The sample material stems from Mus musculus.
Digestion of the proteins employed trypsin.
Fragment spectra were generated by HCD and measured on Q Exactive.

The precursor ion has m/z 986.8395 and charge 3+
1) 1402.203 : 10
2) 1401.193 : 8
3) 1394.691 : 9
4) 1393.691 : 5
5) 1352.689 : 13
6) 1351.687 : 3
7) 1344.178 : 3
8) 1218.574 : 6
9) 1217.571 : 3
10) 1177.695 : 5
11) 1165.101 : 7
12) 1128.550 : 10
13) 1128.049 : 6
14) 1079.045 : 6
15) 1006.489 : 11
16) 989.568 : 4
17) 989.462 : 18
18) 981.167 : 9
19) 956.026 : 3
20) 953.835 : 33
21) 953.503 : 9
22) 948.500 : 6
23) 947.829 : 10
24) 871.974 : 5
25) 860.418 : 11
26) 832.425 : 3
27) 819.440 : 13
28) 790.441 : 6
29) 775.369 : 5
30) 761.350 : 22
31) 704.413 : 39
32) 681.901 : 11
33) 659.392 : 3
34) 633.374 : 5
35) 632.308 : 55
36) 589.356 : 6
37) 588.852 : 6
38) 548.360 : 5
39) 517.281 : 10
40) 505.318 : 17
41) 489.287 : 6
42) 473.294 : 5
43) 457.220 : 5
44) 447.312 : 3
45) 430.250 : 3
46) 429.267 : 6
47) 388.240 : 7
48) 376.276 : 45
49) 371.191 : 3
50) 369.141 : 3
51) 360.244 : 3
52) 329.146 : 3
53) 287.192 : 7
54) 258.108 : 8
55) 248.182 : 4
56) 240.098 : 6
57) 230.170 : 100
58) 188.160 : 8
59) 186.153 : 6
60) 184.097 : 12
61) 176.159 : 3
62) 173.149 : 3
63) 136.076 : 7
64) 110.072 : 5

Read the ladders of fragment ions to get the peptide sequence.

The precursor appears at m/z 986.8395 with charge 3+; its neutral mass is 2957.497 Da.

Starting from water plus a proton (19.018), the y series reads from the C-terminus:
y1 376.276: +357.258 = K(+229.16)
y2 505.318: +129.042 = E
y3 633.374: +128.056 = Q
y4 704.413: +71.039 = A
y5 819.440: +115.027 = D
Delta mass, final y ion to intact peptide (MH+): 2139.06 = an open gap

Take a proton (1.007) as the start and read the b series from the N-terminus:
b1 287.192: +286.185 = G with the terminal +229.16
b2 388.240: +101.048 = T
b3 517.281: +129.041 = E
b4 632.308: +115.027 = D
b5 761.350: +129.042 = E
b6 860.418: +99.068 = V
b7 989.462: +129.044 = E
b? 1217.571: +228.109 = perhaps D + L/I, or E + V, or M + P (order unknown)

Given the precursor mass, the b ion at 1217.571 and the y ion at 819.440 break bonds that are 922.50 apart: an open gap

Sequence with mass gaps: [TMT6plex]-GTEDEVE<228.109><922.50>DAQEK[TMT6plex].

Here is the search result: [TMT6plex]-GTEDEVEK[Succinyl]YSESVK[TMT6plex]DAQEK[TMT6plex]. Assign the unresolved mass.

228.109: K[Succinyl], 228.111 by calculation
922.50: YSESVK[TMT6plex], 922.496 by calculation
Calculated mass 2957.496 Da; observed 2957.497 Da.

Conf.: 90%
Peak assignments: y1 +K[TMT6plex] 376.276 | y2 +E 505.318 | y3 +Q 633.374 | y4 +A 704.413 | y5 +D 819.440 | y6^2 +K[TMT6plex] 588.852 | y8^2 +SV 681.901 | b1 +[TMT6plex]-G 287.192 | b2 +T 388.240 | b3 +E 517.281 | b4 +D 632.308 | b5 +E 761.350 | b6 +V 860.418 | b7 +E 989.462 | b8 +K[Succinyl] 1217.571 | b15^2 1128.049 | a2 360.244 | a3 489.287 | a6 832.425 | parent-NH3^3 981.167 | internal-QE-H2O 240.098 | internal-QE 258.108 | internal-AQE 329.146 | internal-K[TMT6plex]D 473.294 | internal-SVK[TMT6plex]D 659.392 | imm(Y) 136.076 | intact tag 230.170 | y6^2 iso1 589.356 | b15^2 iso1 1128.550